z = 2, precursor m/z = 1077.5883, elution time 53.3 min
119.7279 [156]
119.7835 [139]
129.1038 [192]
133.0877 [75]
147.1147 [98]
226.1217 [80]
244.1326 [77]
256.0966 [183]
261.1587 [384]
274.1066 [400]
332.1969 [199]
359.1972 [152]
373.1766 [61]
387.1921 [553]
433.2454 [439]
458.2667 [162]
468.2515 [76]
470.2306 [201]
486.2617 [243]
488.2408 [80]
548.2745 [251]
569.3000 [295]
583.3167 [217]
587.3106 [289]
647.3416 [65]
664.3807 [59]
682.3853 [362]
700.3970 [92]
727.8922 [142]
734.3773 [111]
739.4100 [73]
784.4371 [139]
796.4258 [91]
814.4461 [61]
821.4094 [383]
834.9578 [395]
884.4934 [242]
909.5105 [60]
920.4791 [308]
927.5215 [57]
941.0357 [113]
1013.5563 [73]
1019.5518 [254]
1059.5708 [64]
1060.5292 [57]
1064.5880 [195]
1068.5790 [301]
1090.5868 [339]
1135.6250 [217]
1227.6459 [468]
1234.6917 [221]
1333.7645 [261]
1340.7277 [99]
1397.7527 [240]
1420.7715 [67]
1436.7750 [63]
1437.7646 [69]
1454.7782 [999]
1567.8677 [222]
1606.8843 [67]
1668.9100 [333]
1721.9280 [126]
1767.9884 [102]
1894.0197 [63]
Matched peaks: 147.1147 y1+ +K, 261.1587 y2+ +N, 332.1969 y3+ +A, 433.2454 y4+ +T, 548.2745 y5+ +D, 647.3416 y6+ +V, 734.3773 y7+ +S, 821.4094 y8+ +S, 920.4791 y9+ +V, 1019.5518 y10+ +V, 1090.5868 y11+ +A, 1227.6459 y12+ +H, 1340.7277 y13+ +L, 1397.7527 y14+ +G, 1454.7782 y15+ +G, 727.8922 y15++, 1567.8677 y16+ +I, 784.4371 y16++, 1668.9100 y17+ +T, 834.9578 y17++, 1767.9884 y18+ +V, 884.4934 y18++, 941.0357 y19++ +I, 274.1066 b3+ +GSE, 387.1921 b4+ +I, 486.2617 b5+ +V, 587.3106 b6+ +T, 700.3970 b7+ +I, 814.4461 b9+ +GG, 927.5215 b10+ +L, 1064.5880 b11+ +H, 1135.6250 b12+ +A, 1234.6917 b13+ +V, 1333.7645 b14+ +V, 1721.9280 b18+, 1894.0197 b20+ +TA, 129.1038 y1-H2O+, 244.1326 y2-NH3+, 1436.7750 y15-H2O+, 256.0966 b3-H2O+, 468.2515 b5-H2O+, 569.3000 b6-H2O+, 682.3853 b7-H2O+, 739.4100 b8-H2O+, 796.4258 b9-H2O+, 909.5105 b10-H2O+, 359.1972 a4+, 458.2667 a5+, 1068.5790 precursor-H2O++
Assignment: GSEIVTIGGLHAVVSSVDTANK (prob. 0.99)
Mods: none | Mass error: +13.6 ppm | Intensity explained: 88% | Cleavages seen: 19 of 21 | Observed mass: 2153.162 Da | Residues whose order the peaks leave open: G1-E3

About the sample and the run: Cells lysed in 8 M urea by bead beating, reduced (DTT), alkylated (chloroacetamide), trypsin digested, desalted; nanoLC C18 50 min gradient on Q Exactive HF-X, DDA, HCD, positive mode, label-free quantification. The digestion used trypsin. Data were collected with HCD fragmentation on Q Exactive HF-X.